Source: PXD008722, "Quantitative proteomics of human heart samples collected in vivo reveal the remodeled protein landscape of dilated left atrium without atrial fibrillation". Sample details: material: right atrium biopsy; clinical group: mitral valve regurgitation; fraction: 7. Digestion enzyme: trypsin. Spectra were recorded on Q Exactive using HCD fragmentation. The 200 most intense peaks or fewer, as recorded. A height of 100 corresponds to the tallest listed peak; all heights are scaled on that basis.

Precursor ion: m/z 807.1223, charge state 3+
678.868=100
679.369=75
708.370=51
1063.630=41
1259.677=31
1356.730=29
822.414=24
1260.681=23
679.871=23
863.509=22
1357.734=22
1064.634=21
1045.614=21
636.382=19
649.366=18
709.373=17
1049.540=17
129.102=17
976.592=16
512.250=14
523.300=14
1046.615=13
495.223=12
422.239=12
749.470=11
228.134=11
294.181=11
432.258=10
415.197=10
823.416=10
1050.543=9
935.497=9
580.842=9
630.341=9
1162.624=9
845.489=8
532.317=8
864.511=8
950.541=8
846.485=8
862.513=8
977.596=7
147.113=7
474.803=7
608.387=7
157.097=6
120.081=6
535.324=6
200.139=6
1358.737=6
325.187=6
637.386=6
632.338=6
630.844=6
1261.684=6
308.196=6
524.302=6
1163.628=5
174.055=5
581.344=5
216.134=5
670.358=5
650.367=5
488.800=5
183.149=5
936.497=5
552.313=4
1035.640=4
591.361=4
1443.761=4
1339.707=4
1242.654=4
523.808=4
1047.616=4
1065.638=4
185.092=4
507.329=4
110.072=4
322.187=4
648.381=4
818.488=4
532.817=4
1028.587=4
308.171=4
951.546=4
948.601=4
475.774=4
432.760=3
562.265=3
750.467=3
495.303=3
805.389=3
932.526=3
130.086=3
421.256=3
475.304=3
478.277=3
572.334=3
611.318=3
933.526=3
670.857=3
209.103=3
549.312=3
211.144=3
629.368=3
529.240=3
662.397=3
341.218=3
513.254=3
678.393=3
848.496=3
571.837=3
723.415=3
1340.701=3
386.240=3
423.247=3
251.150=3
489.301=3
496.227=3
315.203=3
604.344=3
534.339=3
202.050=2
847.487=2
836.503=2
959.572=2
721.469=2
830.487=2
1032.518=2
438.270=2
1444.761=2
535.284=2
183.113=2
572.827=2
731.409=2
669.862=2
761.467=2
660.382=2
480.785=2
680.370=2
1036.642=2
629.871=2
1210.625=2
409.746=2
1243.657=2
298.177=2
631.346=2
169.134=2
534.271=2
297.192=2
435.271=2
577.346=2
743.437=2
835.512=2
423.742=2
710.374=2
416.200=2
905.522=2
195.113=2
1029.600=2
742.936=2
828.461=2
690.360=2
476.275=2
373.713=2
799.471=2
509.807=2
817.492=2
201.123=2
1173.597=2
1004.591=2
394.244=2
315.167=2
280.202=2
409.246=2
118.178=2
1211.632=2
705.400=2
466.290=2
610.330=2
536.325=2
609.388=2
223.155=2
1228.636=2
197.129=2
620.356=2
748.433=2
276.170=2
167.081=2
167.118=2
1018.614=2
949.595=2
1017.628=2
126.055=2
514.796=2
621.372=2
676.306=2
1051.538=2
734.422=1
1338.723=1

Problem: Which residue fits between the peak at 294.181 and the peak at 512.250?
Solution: The interval measures 218.069 and matches tryptophan (W) with dioxidation, residue mass 218.069.

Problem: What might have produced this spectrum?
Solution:
#1 SKVAHILNISPPLNLNPVW(+31.99)FK [0.90]

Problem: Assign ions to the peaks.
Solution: 110.072 immonium H, 120.081 immonium F, 129.102 y1-H2O, 130.086 y1-NH3, 147.113 y1, 157.097 internal-SP-CO, 167.081 internal-SP-H2O, 167.118 internal-PP-CO, 169.134 internal-PV-CO, 183.113 internal-IS-H2O, 183.149 internal-PL-CO, 185.092 internal-SP, 195.113 internal-PP, 197.129 internal-PV, 200.139 internal-LN-CO, 201.123 internal-IS, 209.103 internal-AH, 211.144 internal-PL, 216.134 b2, 223.155 internal-HI-CO, 228.134 internal-LN, 251.150 internal-HI, 276.170 y2-H2O, 294.181 y2, 297.192 b3-H2O, 298.177 b3-NH3, 308.171 internal-VAH, 308.196 internal-PPL, 315.167 internal-NIS, 315.203 b3, 322.187 internal-AHI, 325.187 internal-PLN, 341.218 internal-ILN, 386.240 b4, 415.197 internal-PVW(+31.99), 416.200 internal-PVW(+31.99) isotope, 421.256 internal-VAHI, 422.239 internal-PPLN, 423.247 internal-PPLN isotope, 423.742 b8-NH3 2+, 432.258 b8 2+, 432.760 b8 2+ isotope, 435.271 internal-AHIL, 438.270 internal-PLNL, 478.277 internal-HILN, 488.800 b9 2+, 489.301 b9 2+ isotope, 495.223 y3-NH3, 495.303 a5, 496.227 y3-NH3 isotope, 512.250 y3, 513.254 y3 isotope, 523.300 b5, 524.302 b5 isotope, 529.240 internal-NPVW(+31.99), 532.317 b10 2+, 532.817 b10 2+ isotope, 535.324 internal-PPLNL, 536.325 internal-PPLNL isotope, 552.313 internal-PLNLN, 562.265 internal-PVW(+31.99)F, 571.837 b11-H2O 2+, 572.334 b11-NH3 2+, 580.842 b11 2+, 581.344 b11 2+ isotope, 608.387 a6, 609.388 a6 isotope, 611.318 y4, 629.368 b12 2+, 629.871 b12 2+ isotope, 630.341 y10 2+, 630.844 y10 2+ isotope, 631.346 y10 2+ 2nd isotope, 636.382 b6, 637.386 b6 isotope, 649.366 internal-PPLNLN, 650.367 internal-PPLNLN isotope, 670.358 y11-NH3 2+, 670.857 y11-NH3 2+ isotope, 678.868 y11 2+, 679.369 y11 2+ isotope, 679.871 y11 2+ 2nd isotope, 680.370 y11 2+ 3rd isotope, 708.370 y5, 709.373 y5 isotope, 710.374 y5 2nd isotope, 721.469 a7, 734.422 b14-NH3 2+, 742.936 b14 2+, 743.437 b14 2+ isotope, 749.470 b7, 750.467 b7 isotope, 799.471 b15 2+, 805.389 y6-NH3, 822.414 y6, 823.416 y6 isotope, 835.512 a8, 863.509 b8, 864.511 b8 isotope, 935.497 y7, 936.497 y7 isotope, 948.601 a9, 959.572 b9-NH3, 976.592 b9, 977.596 b9 isotope, 1032.518 y8-NH3, 1045.614 b10-H2O, 1046.615 b10-H2O isotope, 1047.616 b10-H2O 2nd isotope, 1049.540 y8, 1050.543 y8 isotope, 1051.538 y8 2nd isotope, 1063.630 b10, 1064.634 b10 isotope, 1065.638 b10 2nd isotope, 1162.624 y9, 1163.628 y9 isotope, 1242.654 y10-NH3, 1243.657 y10-NH3 isotope, 1259.677 y10, 1260.681 y10 isotope, 1261.684 y10 2nd isotope, 1339.707 y11-NH3, 1340.701 y11-NH3 isotope, 1356.730 y11, 1357.734 y11 isotope, 1358.737 y11 2nd isotope, 1443.761 y12, 1444.761 y12 isotope

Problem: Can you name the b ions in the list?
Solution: b2, b3, b4, b5, b6, b7, b8, b9, b10, b11, b12, b14 and b15.

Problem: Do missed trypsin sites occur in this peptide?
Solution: 1 altogether: after K2.

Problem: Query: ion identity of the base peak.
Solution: At m/z 678.868 the ion is y11 2+, which denotes the last 11 residues (PPLNLNPVWFK), charge 2+.